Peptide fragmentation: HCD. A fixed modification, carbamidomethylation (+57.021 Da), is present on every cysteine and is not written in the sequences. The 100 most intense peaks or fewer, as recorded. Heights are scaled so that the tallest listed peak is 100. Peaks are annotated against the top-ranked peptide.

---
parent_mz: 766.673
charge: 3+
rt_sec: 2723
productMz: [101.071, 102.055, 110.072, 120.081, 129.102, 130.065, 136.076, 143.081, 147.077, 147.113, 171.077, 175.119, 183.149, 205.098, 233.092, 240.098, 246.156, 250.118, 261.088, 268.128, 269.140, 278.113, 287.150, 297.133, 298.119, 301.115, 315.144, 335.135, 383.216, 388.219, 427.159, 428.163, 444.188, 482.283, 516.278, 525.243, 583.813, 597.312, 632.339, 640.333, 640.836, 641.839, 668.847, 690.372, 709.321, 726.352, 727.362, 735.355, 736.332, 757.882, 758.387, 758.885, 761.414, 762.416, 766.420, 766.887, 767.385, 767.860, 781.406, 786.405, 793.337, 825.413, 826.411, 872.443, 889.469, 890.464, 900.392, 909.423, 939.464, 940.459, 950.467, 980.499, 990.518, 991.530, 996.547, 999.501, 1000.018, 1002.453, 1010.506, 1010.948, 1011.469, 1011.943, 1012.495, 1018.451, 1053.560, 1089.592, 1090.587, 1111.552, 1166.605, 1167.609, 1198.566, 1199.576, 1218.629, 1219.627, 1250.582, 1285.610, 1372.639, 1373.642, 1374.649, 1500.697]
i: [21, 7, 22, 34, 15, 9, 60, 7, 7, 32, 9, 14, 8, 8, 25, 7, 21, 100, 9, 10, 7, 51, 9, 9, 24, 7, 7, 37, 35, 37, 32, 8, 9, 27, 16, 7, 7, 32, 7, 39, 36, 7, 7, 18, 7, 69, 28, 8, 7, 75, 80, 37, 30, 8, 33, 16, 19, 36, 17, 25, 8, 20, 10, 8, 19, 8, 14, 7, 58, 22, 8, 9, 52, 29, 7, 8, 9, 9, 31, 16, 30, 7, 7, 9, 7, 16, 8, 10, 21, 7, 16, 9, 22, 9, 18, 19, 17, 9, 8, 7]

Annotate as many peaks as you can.
mz,ion
102.055,Imm-E
110.072,Imm-H
120.081,Imm-F
136.076,Imm-Y
175.119,y1
205.098,GF internal
246.156,y2
250.118,a2
261.088,b2-NH3
278.113,b2
335.135,b3
383.216,y3
482.283,y4
597.312,y5
709.321,y6-NH3
726.352,y6
727.362,y6 iso1
825.413,y7
826.411,y7 iso1
900.392,y18-NH3++
939.464,y8
940.459,y8 iso1
1002.453,y20-NH3++
1010.506,y9
1010.948,y20++
1111.552,y10
1198.566,y11
1199.576,y11 iso1
1285.610,y12
1372.639,y13
1373.642,y13 iso1
1374.649,y13 iso2
1500.697,y15

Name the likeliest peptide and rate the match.
NYGFSNDGASSSTANVEDVHAR
ID confidence: 99%
Runners-up: none

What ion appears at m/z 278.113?
m/z 278.113 = b2; the first 2 residues (NY), charge 1+.

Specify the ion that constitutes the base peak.
m/z 250.118 corresponds to a2, i.e. the first 2 residues (NY), charge 1+, minus CO.

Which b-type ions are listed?
b2 and b3.

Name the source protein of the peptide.
17S U2 SnRNP complex component HTATSF1 (HTATSF1, O43719), residues 74 to 95.